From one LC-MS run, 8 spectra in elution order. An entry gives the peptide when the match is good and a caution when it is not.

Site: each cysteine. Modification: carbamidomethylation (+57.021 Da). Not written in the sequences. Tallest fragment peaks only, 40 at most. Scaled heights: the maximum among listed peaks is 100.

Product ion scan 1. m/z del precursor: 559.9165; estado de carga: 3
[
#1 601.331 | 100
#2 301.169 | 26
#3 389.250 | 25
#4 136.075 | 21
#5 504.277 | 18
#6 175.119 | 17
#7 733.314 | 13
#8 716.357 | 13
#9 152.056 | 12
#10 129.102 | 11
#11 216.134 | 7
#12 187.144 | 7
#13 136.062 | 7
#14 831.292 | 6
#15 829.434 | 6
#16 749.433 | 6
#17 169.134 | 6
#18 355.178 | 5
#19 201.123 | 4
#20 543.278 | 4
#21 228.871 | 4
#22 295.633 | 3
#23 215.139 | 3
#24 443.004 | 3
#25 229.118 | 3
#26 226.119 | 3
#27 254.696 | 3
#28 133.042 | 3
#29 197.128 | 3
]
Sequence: SKSDS[Phospho]YTLDPDTLR
Probability correct: 0.40
Other possibilities: SKS[Phospho]DSYTLDPDTLR (0.30); SKSDSY[Phospho]TLDPDTLR (0.20)
The site of the modification is ambiguous.
Source protein: E3 ubiquitin-protein ligase MYCBP2 (MYCBP2, O75592)
Residues: 2869-2882
Annotation (first sequence):
[
#1 601.331 | 100 = y5
#2 301.169 | 26 = y5²⁺
#3 389.250 | 25 = y3
#4 136.075 | 21 = immonium Y
#5 504.277 | 18 = y4
#6 175.119 | 17 = y1
#7 733.314 | 13 = unassigned
#8 716.357 | 13 = y6
#9 152.056 | 12 = unassigned
#10 129.102 | 11 = unassigned
#11 216.134 | 7 = b2
#12 187.144 | 7 = int(TL-CO)
#13 136.062 | 7 = unassigned
#14 831.292 | 6 = b7-H2O
#15 829.434 | 6 = y7
#16 749.433 | 6 = unassigned
#17 169.134 | 6 = unassigned
#18 355.178 | 5 = unassigned
#19 201.123 | 4 = int(LD-CO)
#20 543.278 | 4 = unassigned
#21 228.871 | 4 = unassigned
#22 295.633 | 3 = unassigned
#23 215.139 | 3 = int(TL)
#24 443.004 | 3 = unassigned
#25 229.118 | 3 = int(LD)
#26 226.119 | 3 = unassigned
#27 254.696 | 3 = unassigned
#28 133.042 | 3 = unassigned
#29 197.128 | 3 = int(TL-H2O)
]

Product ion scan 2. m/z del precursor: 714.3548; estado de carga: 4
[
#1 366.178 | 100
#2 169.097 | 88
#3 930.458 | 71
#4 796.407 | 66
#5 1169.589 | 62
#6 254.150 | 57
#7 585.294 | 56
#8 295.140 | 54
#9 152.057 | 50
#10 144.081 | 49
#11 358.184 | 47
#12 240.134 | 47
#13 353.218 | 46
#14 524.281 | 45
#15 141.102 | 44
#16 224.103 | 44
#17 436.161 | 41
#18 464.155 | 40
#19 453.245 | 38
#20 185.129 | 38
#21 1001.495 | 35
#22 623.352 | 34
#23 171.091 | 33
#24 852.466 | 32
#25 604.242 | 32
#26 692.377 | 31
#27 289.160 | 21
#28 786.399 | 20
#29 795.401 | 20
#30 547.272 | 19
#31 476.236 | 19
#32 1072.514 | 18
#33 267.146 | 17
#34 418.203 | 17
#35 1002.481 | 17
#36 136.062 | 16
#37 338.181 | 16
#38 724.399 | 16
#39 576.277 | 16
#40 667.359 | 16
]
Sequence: LASVPAGGAVAVS[Phospho]AAPGSAAPAAGSAPAAAEEK
Probability correct: 0.50
Other possibilities: LASVPAGGAVAVSAAPGS[Phospho]AAPAAGSAPAAAEEK (0.25); LAS[Phospho]VPAGGAVAVSAAPGSAAPAAGSAPAAAEEK (0.10)
The site of the modification is ambiguous.
Source protein: Large ribosomal subunit protein P2 (RPLP2, P05387)
Residues: 62-94
Annotation (first sequence):
[
#1 366.178 | 100 = unassigned
#2 169.097 | 88 = unassigned
#3 930.458 | 71 = y10
#4 796.407 | 66 = unassigned
#5 1169.589 | 62 = y13
#6 254.150 | 57 = b3-H2O
#7 585.294 | 56 = y13²⁺
#8 295.140 | 54 = unassigned
#9 152.057 | 50 = unassigned
#10 144.081 | 49 = unassigned
#11 358.184 | 47 = y7²⁺
#12 240.134 | 47 = int(AAP)
#13 353.218 | 46 = b4-H2O
#14 524.281 | 45 = unassigned
#15 141.102 | 44 = unassigned
#16 224.103 | 44 = unassigned
#17 436.161 | 41 = unassigned
#18 464.155 | 40 = unassigned
#19 453.245 | 38 = int(PAGGAV)
#20 185.129 | 38 = b2
#21 1001.495 | 35 = y11
#22 623.352 | 34 = unassigned
#23 171.091 | 33 = unassigned
#24 852.466 | 32 = unassigned
#25 604.242 | 32 = unassigned
#26 692.377 | 31 = unassigned
#27 289.160 | 21 = unassigned
#28 786.399 | 20 = y8
#29 795.401 | 20 = unassigned
#30 547.272 | 19 = y5
#31 476.236 | 19 = y4
#32 1072.514 | 18 = y12
#33 267.146 | 17 = unassigned
#34 418.203 | 17 = unassigned
#35 1002.481 | 17 = unassigned
#36 136.062 | 16 = unassigned
#37 338.181 | 16 = unassigned
#38 724.399 | 16 = b9
#39 576.277 | 16 = unassigned
#40 667.359 | 16 = unassigned
]

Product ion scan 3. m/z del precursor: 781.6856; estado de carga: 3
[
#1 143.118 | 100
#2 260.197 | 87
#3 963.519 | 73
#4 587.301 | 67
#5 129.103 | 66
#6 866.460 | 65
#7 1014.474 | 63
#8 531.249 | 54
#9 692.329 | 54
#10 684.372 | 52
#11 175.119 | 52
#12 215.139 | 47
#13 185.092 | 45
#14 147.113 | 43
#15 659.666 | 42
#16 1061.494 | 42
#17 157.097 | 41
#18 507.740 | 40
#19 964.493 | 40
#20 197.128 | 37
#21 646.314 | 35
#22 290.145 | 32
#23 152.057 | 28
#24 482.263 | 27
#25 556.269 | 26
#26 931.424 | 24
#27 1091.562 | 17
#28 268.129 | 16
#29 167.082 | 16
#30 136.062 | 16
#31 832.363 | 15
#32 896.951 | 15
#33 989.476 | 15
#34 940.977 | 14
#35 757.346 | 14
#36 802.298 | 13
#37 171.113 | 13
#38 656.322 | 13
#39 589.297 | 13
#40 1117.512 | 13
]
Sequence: GLPS[Phospho]TSSKEDVTPPLS[Phospho]PDDLK
Probability correct: 0.20
Other possibilities: GLPSTS[Phospho]SKEDVTPPLS[Phospho]PDDLK (0.20); GLPSTSS[Phospho]KEDVTPPLS[Phospho]PDDLK (0.20); GLPST[Phospho]SSKEDVTPPLS[Phospho]PDDLK (0.15); another sequence or form (0.25)
The site of the modification is ambiguous.
Annotation (first sequence):
[
#1 143.118 | 100 = a2
#2 260.197 | 87 = y2
#3 963.519 | 73 = y9-H3PO4
#4 587.301 | 67 = y5
#5 129.103 | 66 = y1-H2O
#6 866.460 | 65 = y8-H3PO4
#7 1014.474 | 63 = unassigned
#8 531.249 | 54 = y9²⁺
#9 692.329 | 54 = unassigned
#10 684.372 | 52 = unassigned
#11 175.119 | 52 = unassigned
#12 215.139 | 47 = unassigned
#13 185.092 | 45 = unassigned
#14 147.113 | 43 = y1
#15 659.666 | 42 = unassigned
#16 1061.494 | 42 = y9
#17 157.097 | 41 = unassigned
#18 507.740 | 40 = unassigned
#19 964.493 | 40 = unassigned
#20 197.128 | 37 = unassigned
#21 646.314 | 35 = unassigned
#22 290.145 | 32 = unassigned
#23 152.057 | 28 = unassigned
#24 482.263 | 27 = y9-H3PO4²⁺
#25 556.269 | 26 = unassigned
#26 931.424 | 24 = unassigned
#27 1091.562 | 17 = unassigned
#28 268.129 | 16 = unassigned
#29 167.082 | 16 = unassigned
#30 136.062 | 16 = unassigned
#31 832.363 | 15 = unassigned
#32 896.951 | 15 = unassigned
#33 989.476 | 15 = unassigned
#34 940.977 | 14 = unassigned
#35 757.346 | 14 = unassigned
#36 802.298 | 13 = unassigned
#37 171.113 | 13 = b2
#38 656.322 | 13 = y6-H3PO4
#39 589.297 | 13 = unassigned
#40 1117.512 | 13 = unassigned
]

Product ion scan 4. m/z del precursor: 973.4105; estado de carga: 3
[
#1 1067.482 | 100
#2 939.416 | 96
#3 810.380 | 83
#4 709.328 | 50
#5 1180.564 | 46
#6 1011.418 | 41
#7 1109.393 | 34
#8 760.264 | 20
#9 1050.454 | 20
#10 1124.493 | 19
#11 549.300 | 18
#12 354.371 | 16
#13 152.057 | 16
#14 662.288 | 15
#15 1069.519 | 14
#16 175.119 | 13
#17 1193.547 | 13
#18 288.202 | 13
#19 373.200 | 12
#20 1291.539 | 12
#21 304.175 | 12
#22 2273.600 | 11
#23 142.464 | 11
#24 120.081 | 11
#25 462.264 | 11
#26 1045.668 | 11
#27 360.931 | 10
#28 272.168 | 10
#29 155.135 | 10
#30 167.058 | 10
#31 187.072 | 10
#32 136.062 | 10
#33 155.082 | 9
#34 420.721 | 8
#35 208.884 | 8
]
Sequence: RFS[Phospho]SSDFSDLSNGEELQETCSSSLR
Probability correct: 0.60
Other possibilities: RFSS[Phospho]SDFSDLSNGEELQETCSSSLR (0.25); RFSSS[Phospho]DFSDLSNGEELQETCSSSLR (0.10)
The site of the modification is ambiguous.
Source protein: Nuclear autoantigen Sp-100 (SP100, P23497)
Residues: 449-473
Annotation (first sequence):
[
#1 1067.482 | 100 = y9
#2 939.416 | 96 = y8
#3 810.380 | 83 = y7
#4 709.328 | 50 = y6
#5 1180.564 | 46 = y10
#6 1011.418 | 41 = b9-H3PO4
#7 1109.393 | 34 = b9
#8 760.264 | 20 = b6
#9 1050.454 | 20 = y9-NH3
#10 1124.493 | 19 = b10-H3PO4
#11 549.300 | 18 = y5
#12 354.371 | 16 = unassigned
#13 152.057 | 16 = unassigned
#14 662.288 | 15 = b6-H3PO4
#15 1069.519 | 14 = unassigned
#16 175.119 | 13 = y1
#17 1193.547 | 13 = unassigned
#18 288.202 | 13 = y2
#19 373.200 | 12 = b3-H3PO4
#20 1291.539 | 12 = unassigned
#21 304.175 | 12 = b2
#22 2273.600 | 11 = unassigned
#23 142.464 | 11 = unassigned
#24 120.081 | 11 = immonium F
#25 462.264 | 11 = y4
#26 1045.668 | 11 = unassigned
#27 360.931 | 10 = unassigned
#28 272.168 | 10 = unassigned
#29 155.135 | 10 = unassigned
#30 167.058 | 10 = unassigned
#31 187.072 | 10 = int(GE)
#32 136.062 | 10 = unassigned
#33 155.082 | 9 = unassigned
#34 420.721 | 8 = unassigned
#35 208.884 | 8 = unassigned
]

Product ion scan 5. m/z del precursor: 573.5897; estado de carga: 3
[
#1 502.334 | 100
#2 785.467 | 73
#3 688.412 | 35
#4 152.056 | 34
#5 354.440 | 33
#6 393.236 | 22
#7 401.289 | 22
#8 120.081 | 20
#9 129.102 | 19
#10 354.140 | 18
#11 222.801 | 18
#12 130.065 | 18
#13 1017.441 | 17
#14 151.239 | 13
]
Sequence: S[Phospho]PNSHDSEPWTLLR
Probability correct: 0.65
Other possibilities: SPNS[Phospho]HDSEPWTLLR (0.15); SPNSHDS[Phospho]EPWTLLR (0.10)
The site of the modification is ambiguous.
Source protein: Calmodulin-regulated spectrin-associated protein 1 (CAMSAP1, Q5T5Y3)
Residues: 722-735
Annotation (first sequence):
[
#1 502.334 | 100 = y4
#2 785.467 | 73 = y6
#3 688.412 | 35 = y5
#4 152.056 | 34 = unassigned
#5 354.440 | 33 = unassigned
#6 393.236 | 22 = y6²⁺
#7 401.289 | 22 = y3
#8 120.081 | 20 = unassigned
#9 129.102 | 19 = unassigned
#10 354.140 | 18 = b7-H3PO4²⁺
#11 222.801 | 18 = unassigned
#12 130.065 | 18 = unassigned
#13 1017.441 | 17 = unassigned
#14 151.239 | 13 = unassigned
]

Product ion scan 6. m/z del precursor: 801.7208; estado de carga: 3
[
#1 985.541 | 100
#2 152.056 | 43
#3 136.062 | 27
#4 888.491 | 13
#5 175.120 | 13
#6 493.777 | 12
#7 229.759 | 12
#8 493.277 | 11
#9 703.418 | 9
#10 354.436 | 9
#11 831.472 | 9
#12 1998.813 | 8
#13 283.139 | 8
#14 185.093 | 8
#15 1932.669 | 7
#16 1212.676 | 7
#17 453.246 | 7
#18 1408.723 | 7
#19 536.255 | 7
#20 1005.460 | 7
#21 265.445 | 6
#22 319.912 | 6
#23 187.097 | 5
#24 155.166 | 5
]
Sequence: NGPALGGLSCS[Phospho]PNLPGQTTVQVR
Probability correct: 0.70
Other possibilities: NGPALGGLS[Phospho]CSPNLPGQTTVQVR (0.20)
The site of the modification is ambiguous.
Source protein: RNA-binding E3 ubiquitin-protein ligase MEX3C (MEX3C, Q5U5Q3)
Residues: 310-332
Annotation (first sequence):
[
#1 985.541 | 100 = y9
#2 152.056 | 43 = unassigned
#3 136.062 | 27 = unassigned
#4 888.491 | 13 = y8
#5 175.120 | 13 = y1
#6 493.777 | 12 = y9²⁺ iso1
#7 229.759 | 12 = unassigned
#8 493.277 | 11 = y9²⁺
#9 703.418 | 9 = y6
#10 354.436 | 9 = unassigned
#11 831.472 | 9 = y7
#12 1998.813 | 8 = unassigned
#13 283.139 | 8 = unassigned
#14 185.093 | 8 = unassigned
#15 1932.669 | 7 = unassigned
#16 1212.676 | 7 = y11
#17 453.246 | 7 = b5
#18 1408.723 | 7 = unassigned
#19 536.255 | 7 = unassigned
#20 1005.460 | 7 = unassigned
#21 265.445 | 6 = unassigned
#22 319.912 | 6 = unassigned
#23 187.097 | 5 = unassigned
#24 155.166 | 5 = unassigned
]

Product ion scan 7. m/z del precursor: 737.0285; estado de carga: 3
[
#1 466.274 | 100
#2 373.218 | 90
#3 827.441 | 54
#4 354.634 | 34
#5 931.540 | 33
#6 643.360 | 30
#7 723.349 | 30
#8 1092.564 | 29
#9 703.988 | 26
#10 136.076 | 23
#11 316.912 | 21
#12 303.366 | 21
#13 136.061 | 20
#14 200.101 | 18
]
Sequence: STS[Phospho]SIPPSPLACPPISAPPPR
Probability correct: 0.15
Other possibilities: S[Phospho]TSSIPPSPLACPPISAPPPR (0.15); STSS[Phospho]IPPSPLACPPISAPPPR (0.10); ST[Phospho]SSIPPSPLACPPISAPPPR (0.10); another sequence or form (0.50)
The site of the modification is ambiguous.
Annotation (first sequence):
[
#1 466.274 | 100 = y4
#2 373.218 | 90 = unassigned
#3 827.441 | 54 = y16²⁺
#4 354.634 | 34 = unassigned
#5 931.540 | 33 = y9
#6 643.360 | 30 = unassigned
#7 723.349 | 30 = unassigned
#8 1092.564 | 29 = unassigned
#9 703.988 | 26 = unassigned
#10 136.076 | 23 = unassigned
#11 316.912 | 21 = unassigned
#12 303.366 | 21 = unassigned
#13 136.061 | 20 = unassigned
#14 200.101 | 18 = unassigned
]

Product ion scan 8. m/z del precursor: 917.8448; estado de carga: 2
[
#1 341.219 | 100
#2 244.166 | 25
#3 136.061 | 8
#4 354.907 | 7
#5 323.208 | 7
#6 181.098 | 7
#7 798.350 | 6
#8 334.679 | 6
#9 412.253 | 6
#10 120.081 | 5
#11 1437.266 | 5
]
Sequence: T[Phospho]PS[Phospho]DDEEDNLFAPPK
Probability correct: 0.90
Other possibilities: -
PTMs: phosphorylation on T1 and phosphorylation on S3
Error: +0.2 ppm
Bond coverage: 3 of 14
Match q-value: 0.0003
Annotation:
[
#1 341.219 | 100 = y3
#2 244.166 | 25 = y2
#3 136.061 | 8 = unassigned
#4 354.907 | 7 = unassigned
#5 323.208 | 7 = y3-H2O
#6 181.098 | 7 = b2-H3PO4
#7 798.350 | 6 = unassigned
#8 334.679 | 6 = unassigned
#9 412.253 | 6 = y4
#10 120.081 | 5 = immonium F
#11 1437.266 | 5 = unassigned
]

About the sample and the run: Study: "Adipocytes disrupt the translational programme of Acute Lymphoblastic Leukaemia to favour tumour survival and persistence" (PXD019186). Taxonomy: Homo sapiens. The study asks how bone marrow adipocytes change the signalling of acute lymphoblastic leukaemia cells. Nalm-6 cells were co-cultured with 3T3-L1 adipocytes or pre-adipocytes for 24 or 72 h, then profiled by label-free phosphoproteomics. There were two biological replicates per condition, each injected twice. The sample: strain: Nalm-6; material: leukaemia cells isolated from co-culture; health: acute lymphoblastic leukaemia; medium: RPMI 1640 with 10% FBS; extract: phosphopeptides (TiO2 enrichment). Protease for the digest: trypsin. Which instrument and fragmentation? Q Exactive and HCD.